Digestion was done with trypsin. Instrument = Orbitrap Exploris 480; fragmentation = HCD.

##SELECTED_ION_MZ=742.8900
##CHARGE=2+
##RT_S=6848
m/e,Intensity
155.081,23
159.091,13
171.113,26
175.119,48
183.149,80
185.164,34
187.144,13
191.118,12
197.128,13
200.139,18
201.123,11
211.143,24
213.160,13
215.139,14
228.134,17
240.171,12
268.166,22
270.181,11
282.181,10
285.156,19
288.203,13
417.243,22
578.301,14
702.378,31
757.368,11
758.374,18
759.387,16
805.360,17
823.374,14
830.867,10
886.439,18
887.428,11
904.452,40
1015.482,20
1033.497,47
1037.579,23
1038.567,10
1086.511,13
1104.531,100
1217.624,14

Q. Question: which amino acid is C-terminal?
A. Arginine, R.

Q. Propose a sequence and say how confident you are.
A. LGPIAEW[Oxidation]GLDLER 0.90

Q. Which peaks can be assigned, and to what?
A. y(9) (1104.53); int(PI-CO) (183.15); y(1) (175.12); y(8) (1033.50); y(7) (904.45); y(6) (702.38); b(2) (171.11); int(PI) (211.14); int(GP) (155.08); b(3) (268.17); y(3) (417.24); y(8)-H2O (1015.48); y(7)-H2O (886.44); y(10) (1217.62); imm(W) (159.09); a(3) (240.17); y(7)-NH3 (887.43); int(PIA) (282.18)

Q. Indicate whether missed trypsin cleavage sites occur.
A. Count: 0.

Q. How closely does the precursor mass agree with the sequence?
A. We calculate m/z 742.8908, so the error is -1.1 ppm.

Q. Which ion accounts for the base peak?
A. m/z 1104.531, ion y(9), the last 9 residues (AEWGLDLER), charge 1+.